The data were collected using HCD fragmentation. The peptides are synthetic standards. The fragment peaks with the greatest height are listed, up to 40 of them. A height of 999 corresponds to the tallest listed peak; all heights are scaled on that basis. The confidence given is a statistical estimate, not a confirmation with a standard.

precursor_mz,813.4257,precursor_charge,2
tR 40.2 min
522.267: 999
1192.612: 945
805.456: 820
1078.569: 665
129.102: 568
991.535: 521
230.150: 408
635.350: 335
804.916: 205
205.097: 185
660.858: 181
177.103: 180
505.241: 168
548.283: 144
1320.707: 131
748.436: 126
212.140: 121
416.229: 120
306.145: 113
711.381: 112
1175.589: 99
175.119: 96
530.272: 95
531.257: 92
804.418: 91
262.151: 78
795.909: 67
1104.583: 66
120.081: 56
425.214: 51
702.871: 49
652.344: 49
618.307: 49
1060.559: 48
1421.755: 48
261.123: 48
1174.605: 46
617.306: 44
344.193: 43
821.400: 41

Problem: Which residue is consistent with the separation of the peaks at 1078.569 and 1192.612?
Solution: With a residue mass of 114.043, asparagine (N) matches the gap of 114.043.

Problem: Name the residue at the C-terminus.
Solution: That is arginine (R).

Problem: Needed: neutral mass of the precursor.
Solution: Applying (m/z − 1.00728) × 2 yields 1624.837 Da.

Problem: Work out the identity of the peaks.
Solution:
175.119  y1 +R
262.151  y2 +S
425.214  y3 +Y
522.267  y4 +P
635.350  y5 +L
748.436  y6 +L
805.456  y7 +G
991.535  y8 +W
1078.569  y9 +S
1192.612  y10 +N
1320.707  y11 +K
660.858  y11^2
1421.755  y12 +T
711.381  y12^2
205.097  b2 +GF
306.145  b3 +T
548.283  b5 +KN
821.400  b7 +SW
1104.583  b10 +GLL
505.241  y4-17
1060.559  y9-18
1174.605  y10-18
1175.589  y10-17
652.344  y11-17^2
702.871  y12-17^2
416.229  b4-18
530.272  b5-18
531.257  b5-17
617.306  b6-18
177.103  a2
804.418  precursor-18^2
804.916  precursor-17^2
212.140  internal-TK-18
230.150  internal-TK
261.123  internal-PY
344.193  internal-TKN
120.081  Imm-F

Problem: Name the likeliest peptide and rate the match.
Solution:
1) GFTKNSWGLLPYSR, probability 99%

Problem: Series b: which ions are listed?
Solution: b2, b3, b5, b7 and b10.

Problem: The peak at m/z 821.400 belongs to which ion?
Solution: The ion at m/z 821.400 is b7, corresponding to the first 7 residues (GFTKNSW), charge 1+.

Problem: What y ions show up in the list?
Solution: y1, y2, y3, y4, y5, y6, y7, y8, y9, y10, y11 and y12.

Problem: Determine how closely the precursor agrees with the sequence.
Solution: The calculated m/z comes out at 813.4254, for an error of +0.4 ppm.